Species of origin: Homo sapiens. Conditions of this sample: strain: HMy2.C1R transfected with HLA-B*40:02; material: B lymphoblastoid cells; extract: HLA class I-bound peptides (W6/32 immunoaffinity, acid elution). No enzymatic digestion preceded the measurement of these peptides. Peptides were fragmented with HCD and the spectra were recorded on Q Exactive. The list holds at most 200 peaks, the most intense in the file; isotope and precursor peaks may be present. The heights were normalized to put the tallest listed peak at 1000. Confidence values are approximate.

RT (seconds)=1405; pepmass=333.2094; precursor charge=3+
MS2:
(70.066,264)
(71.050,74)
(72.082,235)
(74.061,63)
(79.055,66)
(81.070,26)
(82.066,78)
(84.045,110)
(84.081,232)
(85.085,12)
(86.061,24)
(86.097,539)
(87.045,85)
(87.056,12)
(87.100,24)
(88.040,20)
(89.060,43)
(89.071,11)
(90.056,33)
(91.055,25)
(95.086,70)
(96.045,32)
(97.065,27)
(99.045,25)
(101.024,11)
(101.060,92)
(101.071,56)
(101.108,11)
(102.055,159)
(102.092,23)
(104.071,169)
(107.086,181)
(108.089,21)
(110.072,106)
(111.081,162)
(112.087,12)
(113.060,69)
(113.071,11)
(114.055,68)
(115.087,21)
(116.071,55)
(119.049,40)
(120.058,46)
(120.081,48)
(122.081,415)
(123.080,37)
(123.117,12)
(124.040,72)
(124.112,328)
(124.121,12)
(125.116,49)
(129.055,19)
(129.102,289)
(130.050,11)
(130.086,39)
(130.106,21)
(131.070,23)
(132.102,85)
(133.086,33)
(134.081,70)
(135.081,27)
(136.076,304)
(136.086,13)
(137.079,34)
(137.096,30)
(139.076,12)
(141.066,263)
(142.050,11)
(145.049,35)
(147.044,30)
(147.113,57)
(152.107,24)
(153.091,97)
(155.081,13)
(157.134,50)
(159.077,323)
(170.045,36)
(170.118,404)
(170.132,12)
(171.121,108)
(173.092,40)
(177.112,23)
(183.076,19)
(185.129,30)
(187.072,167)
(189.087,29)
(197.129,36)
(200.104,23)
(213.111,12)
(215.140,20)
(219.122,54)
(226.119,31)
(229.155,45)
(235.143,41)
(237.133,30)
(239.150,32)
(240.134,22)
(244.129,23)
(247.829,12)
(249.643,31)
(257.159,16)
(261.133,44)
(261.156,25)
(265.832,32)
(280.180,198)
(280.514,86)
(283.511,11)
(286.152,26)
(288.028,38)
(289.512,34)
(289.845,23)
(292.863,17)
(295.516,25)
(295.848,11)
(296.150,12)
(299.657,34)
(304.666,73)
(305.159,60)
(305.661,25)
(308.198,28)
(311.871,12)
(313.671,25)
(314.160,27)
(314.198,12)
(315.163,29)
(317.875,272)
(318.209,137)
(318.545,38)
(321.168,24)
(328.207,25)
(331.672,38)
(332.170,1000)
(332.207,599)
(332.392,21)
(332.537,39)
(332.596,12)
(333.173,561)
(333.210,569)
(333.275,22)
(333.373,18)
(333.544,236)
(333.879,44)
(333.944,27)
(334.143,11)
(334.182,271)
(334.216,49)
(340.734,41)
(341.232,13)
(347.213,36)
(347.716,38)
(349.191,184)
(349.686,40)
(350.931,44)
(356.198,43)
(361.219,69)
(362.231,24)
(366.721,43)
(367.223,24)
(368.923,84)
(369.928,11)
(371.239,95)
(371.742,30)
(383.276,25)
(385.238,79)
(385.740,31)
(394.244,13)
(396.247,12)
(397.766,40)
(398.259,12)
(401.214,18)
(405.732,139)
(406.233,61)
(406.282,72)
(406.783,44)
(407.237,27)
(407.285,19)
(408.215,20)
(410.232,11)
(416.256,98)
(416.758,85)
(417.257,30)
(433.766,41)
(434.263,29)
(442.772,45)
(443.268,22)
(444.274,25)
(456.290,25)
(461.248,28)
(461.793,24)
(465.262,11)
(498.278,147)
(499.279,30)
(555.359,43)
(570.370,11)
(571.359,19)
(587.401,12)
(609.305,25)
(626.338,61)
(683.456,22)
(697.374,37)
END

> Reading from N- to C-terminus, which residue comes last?
Residue: leucine or isoleucine (L/I).

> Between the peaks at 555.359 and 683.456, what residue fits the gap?
The residue mass of lysine (K) is 128.095, which matches the gap of 128.097.

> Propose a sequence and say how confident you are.
- GEKKVRAPL [95%]

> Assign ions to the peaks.
333.210 p+++, 86.097 imm. L/I, 159.077 a2, 70.066 imm. P, 333.544 p+++ M+1, 72.082 imm. V, 84.081 imm. K-NH3, 187.072 b2, 102.055 imm. E, 84.045 imm. E-H2O, 132.102 y1, 385.238 b7++, 406.282 y7++, 229.155 y2, 333.879 p+++ M+2, 406.783 y7++ M+1, 555.359 y5, 433.766 b8++, 397.766 y7-NH3++, 385.740 b7++ M+1, 315.163 b3, 456.290 y4, 461.793 y8-H2O++, 87.100 imm. L/I M+1, 443.268 b4, 683.456 y6, 407.285 y7++ M+2, 85.085 imm. K-NH3 M+1, 112.087 imm. R-NH3, 101.108 imm. K

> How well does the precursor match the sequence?
The error is -1.6 ppm relative to the theoretical m/z of 333.2099.

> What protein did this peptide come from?
Dynactin subunit 4 (DCTN4, Q9UJW0), residues 16 to 24.